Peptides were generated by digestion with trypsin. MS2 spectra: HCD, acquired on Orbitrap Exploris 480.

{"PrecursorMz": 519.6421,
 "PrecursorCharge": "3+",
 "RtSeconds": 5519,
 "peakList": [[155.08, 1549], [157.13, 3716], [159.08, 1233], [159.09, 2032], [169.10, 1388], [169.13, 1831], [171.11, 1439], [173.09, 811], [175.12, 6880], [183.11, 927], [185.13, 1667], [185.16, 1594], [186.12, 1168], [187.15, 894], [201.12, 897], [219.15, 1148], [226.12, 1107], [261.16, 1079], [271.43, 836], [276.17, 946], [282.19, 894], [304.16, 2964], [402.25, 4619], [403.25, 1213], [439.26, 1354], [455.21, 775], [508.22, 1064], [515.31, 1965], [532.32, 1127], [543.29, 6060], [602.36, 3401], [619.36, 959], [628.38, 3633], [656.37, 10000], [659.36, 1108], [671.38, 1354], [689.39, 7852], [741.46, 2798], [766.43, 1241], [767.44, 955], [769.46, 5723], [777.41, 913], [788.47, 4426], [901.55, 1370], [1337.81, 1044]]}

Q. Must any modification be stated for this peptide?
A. None to report.

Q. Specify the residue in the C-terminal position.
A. Residue: arginine (R).

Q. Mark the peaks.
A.
mz,ion
175.12,y_1 +R
402.25,y_4 +GGL
602.36,y_6 +SI
689.39,y_7 +S
788.47,y_8 +V
901.55,y_9 +I
543.29,b_5
656.37,b_6 +I
769.46,b_7 +I
671.38,y_7-H2O
628.38,a_6
741.46,a_7
171.11,internal-IG
183.11,internal-SI-H2O
201.12,internal-SI

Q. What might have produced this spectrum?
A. REGSIIIVSSIGGLR
Match probability: 0.99

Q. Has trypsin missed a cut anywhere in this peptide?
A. 1 in total, after R1.

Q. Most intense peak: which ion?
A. The peak at m/z 656.37 is b_6: the first 6 residues (REGSII), charge 1+.

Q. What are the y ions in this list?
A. y1, y4, y6, y7, y8 and y9.